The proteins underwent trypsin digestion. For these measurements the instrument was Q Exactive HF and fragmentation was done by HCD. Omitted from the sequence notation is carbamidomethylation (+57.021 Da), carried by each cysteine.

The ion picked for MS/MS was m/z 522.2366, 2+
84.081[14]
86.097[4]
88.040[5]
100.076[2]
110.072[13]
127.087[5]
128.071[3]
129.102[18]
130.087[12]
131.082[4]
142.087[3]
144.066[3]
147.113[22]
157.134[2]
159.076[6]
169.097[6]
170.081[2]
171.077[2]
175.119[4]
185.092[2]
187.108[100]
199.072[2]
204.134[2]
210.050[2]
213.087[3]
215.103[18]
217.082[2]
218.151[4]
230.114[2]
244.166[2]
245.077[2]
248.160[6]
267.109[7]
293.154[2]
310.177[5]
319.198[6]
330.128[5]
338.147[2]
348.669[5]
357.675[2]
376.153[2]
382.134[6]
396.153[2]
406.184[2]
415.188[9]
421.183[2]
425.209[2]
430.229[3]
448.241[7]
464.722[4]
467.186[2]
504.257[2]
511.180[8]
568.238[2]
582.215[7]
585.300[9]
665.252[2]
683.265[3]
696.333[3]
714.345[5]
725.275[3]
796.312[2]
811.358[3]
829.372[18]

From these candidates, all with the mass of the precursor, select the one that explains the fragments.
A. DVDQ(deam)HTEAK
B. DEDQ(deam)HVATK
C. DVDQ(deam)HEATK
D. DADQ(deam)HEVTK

It is C, DVDQ(deam)HEATK.

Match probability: 99%
Annotated peaks: 147.113 (y1), 248.160 (y2), 319.198 (y3), 448.241 (y4), 585.300 (y5), 293.154 (y5^2+), 714.345 (y6), 357.675 (y6^2+), 829.372 (y7), 415.188 (y7^2+), 464.722 (y8^2+), 215.103 (b2), 330.128 (b3), 725.275 (b6), 796.312 (b7), 129.102 (y1-H2O), 130.087 (y1-NH3), 430.229 (y4-H2O), 696.333 (y6-H2O), 348.669 (y6-H2O^2+), 811.358 (y7-H2O), 406.184 (y7-H2O^2+), 88.040 (a1), 187.108 (a2), 217.082 (int DQ(deam)-CO), 245.077 (int DQ(deam)), 267.109 (int Q(deam)H), 338.147 (int HEA), 382.134 (int DQ(deam)H), 396.153 (int Q(deam)HE), 467.186 (int Q(deam)HEA), 511.180 (int DQ(deam)HE), 84.081 (immonium K-NH3), 110.072 (immonium H)